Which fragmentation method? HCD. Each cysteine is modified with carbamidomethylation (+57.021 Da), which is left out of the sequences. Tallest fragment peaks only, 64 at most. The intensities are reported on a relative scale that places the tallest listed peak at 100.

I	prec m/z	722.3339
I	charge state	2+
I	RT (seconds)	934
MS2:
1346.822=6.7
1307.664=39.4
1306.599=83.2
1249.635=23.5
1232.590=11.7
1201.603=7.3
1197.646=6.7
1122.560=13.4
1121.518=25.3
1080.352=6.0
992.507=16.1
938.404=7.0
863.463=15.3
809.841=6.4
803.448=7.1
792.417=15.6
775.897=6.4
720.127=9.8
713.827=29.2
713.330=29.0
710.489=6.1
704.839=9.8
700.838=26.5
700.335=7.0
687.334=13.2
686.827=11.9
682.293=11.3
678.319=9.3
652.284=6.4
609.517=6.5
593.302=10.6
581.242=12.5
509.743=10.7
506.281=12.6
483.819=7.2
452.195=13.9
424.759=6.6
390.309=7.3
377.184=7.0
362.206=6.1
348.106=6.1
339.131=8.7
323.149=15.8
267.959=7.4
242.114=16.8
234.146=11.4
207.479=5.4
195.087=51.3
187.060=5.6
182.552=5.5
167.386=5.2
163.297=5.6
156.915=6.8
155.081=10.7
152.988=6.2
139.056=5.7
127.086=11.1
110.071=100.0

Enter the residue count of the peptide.
The peptide is 13 residues long.

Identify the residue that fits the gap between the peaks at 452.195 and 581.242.
Gap 129.047: glutamate (E), residue mass 129.043.

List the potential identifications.
1. HGQEEAAQSPYRA: confident

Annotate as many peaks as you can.
506.281: y4; 593.302: y5; 792.417: y7; 1121.518: y10; 1306.599: y12; 195.087: b2; 323.149: b3; 452.195: b4; 581.242: b5; 652.284: b6; 938.404: b9; 713.330: precursor-H2O²⁺; 713.827: precursor-NH3²⁺; 110.071: imm H

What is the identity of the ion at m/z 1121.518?
m/z 1121.518: y10, the last 10 residues (EEAAQSPYRA), charge 1+.

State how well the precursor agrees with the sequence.
The calculated m/z is 722.3342, so the error is -0.4 ppm.

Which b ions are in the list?
b2, b3, b4, b5, b6 and b9.

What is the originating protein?
F-box only protein 6 (FBXO6, Q9NRD1), residues 276 to 288.